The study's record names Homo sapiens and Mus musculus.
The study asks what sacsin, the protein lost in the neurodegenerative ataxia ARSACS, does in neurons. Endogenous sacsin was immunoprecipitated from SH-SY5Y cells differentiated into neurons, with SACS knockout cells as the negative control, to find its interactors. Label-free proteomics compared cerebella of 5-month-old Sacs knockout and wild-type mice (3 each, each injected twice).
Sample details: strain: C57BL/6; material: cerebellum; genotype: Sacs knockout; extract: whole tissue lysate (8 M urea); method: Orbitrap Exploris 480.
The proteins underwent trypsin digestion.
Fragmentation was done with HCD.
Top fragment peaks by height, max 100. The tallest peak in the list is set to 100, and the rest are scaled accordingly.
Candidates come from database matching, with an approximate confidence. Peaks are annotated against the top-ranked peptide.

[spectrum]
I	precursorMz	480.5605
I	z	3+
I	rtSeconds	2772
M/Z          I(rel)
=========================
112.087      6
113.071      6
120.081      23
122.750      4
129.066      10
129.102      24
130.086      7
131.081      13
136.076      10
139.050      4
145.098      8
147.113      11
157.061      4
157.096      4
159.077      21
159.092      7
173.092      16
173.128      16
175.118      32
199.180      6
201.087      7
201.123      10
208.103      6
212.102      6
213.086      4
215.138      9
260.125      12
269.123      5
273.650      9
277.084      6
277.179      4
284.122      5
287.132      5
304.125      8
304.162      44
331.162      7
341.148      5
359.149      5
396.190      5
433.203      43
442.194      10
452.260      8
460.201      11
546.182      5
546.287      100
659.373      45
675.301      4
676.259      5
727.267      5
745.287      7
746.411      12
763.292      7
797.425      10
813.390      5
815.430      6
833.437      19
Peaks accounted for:
175.118: y(1)
304.162: y(2)
433.203: y(3)
546.287: y(4)
273.650: y(4)++
659.373: y(5)
746.411: y(6)
833.437: y(7)
159.077: b(2)
260.125: b(3)
331.162: b(4)
460.201: b(5)
287.132: y(2)-NH3
208.103: y(3)-H2O++
815.430: y(7)-H2O
442.194: b(5)-H2O
676.259: b(7)-H2O
763.292: b(8)-H2O
131.081: a(2)
145.098: TA-CO internal
173.092: TA internal
173.128: SI-CO internal
201.087: AE internal
201.123: SI internal
277.084: EM(+15.99) internal
112.087: immonium R-NH3
Candidates, best first:
1. TGTAEM(+15.99)SSILEER (near certain)
Molecular formula: C57H98N16O25S
Theoretical neutral mass: 1438.6610 Da
Backbone bonds with an ion: 11 of 12
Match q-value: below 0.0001
Observed mass: 1438.660 Da
Residues whose order the peaks leave open: T1-G2